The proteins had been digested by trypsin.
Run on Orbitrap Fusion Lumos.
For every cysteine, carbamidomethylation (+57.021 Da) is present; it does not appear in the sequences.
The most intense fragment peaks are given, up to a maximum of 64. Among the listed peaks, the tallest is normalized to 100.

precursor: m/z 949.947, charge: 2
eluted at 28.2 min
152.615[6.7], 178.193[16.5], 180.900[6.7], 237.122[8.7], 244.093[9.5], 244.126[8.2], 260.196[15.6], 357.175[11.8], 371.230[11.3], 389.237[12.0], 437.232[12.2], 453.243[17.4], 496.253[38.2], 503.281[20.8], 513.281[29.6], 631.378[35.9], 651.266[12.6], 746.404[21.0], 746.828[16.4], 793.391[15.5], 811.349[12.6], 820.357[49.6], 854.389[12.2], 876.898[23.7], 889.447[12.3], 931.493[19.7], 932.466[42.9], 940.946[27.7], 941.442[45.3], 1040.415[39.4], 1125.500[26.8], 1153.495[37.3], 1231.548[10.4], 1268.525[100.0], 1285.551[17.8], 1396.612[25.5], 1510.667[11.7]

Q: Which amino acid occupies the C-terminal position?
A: K, that is, lysine.

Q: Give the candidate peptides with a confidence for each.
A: {"TYDRDNSGMIDKNELK": 0.99}

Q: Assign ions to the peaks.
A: 237.122 a2, 244.093 int(NE), 260.196 y2, 357.175 int(NEL), 371.230 y3-18, 389.237 y3, 503.281 y4, 631.378 y5, 651.266 b5, 746.404 y6, 746.828 b13-18^2, 811.349 b14-18^2, 820.357 b14^2, 876.898 b15^2, 940.946 precursor-18^2, 941.442 precursor-17^2, 1040.415 b9, 1125.500 a10, 1153.495 b10, 1268.525 b11, 1396.612 b12, 1510.667 b13

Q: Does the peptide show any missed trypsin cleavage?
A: n = 2; after R4 and K12.

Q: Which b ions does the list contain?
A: b5, b9, b10, b11, b12, b13, b14 and b15.